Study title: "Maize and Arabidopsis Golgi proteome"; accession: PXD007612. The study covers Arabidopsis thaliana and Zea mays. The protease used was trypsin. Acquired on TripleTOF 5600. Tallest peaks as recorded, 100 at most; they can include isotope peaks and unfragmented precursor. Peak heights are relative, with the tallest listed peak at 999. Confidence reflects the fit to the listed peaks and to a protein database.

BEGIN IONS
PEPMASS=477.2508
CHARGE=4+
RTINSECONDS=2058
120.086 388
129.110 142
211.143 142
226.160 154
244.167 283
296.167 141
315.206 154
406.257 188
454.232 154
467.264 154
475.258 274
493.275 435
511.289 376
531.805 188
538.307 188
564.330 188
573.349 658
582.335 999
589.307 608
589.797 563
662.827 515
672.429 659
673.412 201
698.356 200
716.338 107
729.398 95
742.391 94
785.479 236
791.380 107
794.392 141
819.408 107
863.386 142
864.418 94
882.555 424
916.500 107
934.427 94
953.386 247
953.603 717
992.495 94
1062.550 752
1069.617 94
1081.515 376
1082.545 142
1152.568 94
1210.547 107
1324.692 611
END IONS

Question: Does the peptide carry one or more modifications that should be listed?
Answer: No.

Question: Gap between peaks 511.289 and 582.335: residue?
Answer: The interval measures 71.046 and matches alanine (A), residue mass 71.037.

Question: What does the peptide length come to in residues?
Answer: 17 residues.

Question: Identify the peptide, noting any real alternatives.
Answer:
1) KPPTSAFDLRFDSEAPK (0.99)

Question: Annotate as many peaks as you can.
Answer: 226.160 is b2 | 244.167 is y2 | 296.167 is internal-PPT | 315.206 is y3 | 406.257 is b4-H2O | 454.232 is internal-PPTSA | 475.258 is y8^2 | 493.275 is b5-H2O | 511.289 is b5 | 531.805 is y9^2 | 564.330 is b6-H2O | 582.335 is b6 | 589.307 is y10^2 | 662.827 is y11^2 | 698.356 is y12^2 | 729.398 is b7 | 1062.550 is y9 | 1324.692 is y11

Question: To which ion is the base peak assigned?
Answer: mz=582.335; ion=b6; description=the first 6 residues (KPPTSA), charge 1+